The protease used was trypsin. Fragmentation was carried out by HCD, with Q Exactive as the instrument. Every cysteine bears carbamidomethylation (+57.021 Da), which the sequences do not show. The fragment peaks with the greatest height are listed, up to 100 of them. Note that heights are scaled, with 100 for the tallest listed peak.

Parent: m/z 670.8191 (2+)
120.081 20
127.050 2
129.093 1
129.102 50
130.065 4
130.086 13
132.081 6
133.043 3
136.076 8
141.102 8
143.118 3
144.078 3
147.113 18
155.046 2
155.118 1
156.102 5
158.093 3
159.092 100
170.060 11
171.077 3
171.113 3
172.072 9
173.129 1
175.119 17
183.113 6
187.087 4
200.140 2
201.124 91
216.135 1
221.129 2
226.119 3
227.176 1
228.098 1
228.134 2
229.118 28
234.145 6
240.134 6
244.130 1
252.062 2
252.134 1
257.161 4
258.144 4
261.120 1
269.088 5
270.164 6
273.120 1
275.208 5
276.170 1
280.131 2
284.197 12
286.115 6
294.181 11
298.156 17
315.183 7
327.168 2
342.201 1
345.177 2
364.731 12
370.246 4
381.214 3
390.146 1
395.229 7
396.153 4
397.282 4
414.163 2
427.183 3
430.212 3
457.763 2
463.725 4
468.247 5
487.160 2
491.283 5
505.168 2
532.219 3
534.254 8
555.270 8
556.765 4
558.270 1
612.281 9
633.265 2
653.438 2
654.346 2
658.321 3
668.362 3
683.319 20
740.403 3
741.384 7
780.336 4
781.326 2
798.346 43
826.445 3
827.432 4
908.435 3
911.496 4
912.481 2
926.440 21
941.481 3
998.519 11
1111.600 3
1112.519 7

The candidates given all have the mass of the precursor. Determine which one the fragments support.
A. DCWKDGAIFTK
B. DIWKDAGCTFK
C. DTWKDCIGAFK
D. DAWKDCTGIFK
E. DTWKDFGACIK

The peptide is DIWKDAGCTFK (B). Matched ions (b and y): 2 for A, 12 for B, 2 for C, 2 for D and 1 for E.

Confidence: 99%
Annotated peaks:
y1 +K: 147.113
y2 +F: 294.181
y3 +T: 395.229
y5 +GC: 612.281
y6 +A: 683.319
y7 +D: 798.346
y8 +K: 926.440
y8++: 463.725
y9 +W: 1112.519
y9++: 556.765
b2 +DI: 229.118
b5 +WKD: 658.321
y1-H2O: 129.102
y1-NH3: 130.086
y2-H2O: 276.170
y7-H2O: 780.336
y7-NH3: 781.326
y8-H2O: 908.435
a2: 201.124
internal KD-CO: 216.135
internal KD: 244.130
internal WK: 315.183
internal AGCT: 390.146
internal WKD: 430.212
F immonium: 120.081
C(cam) immonium: 133.043
W immonium: 159.092
Likely co-fragmented peptide: NGNLNSALSSFSK, 2+, precursor 669.84. Ions: b2 172.072, y2 234.145, b3 286.115, y3 381.214, y4 468.247, y6 668.362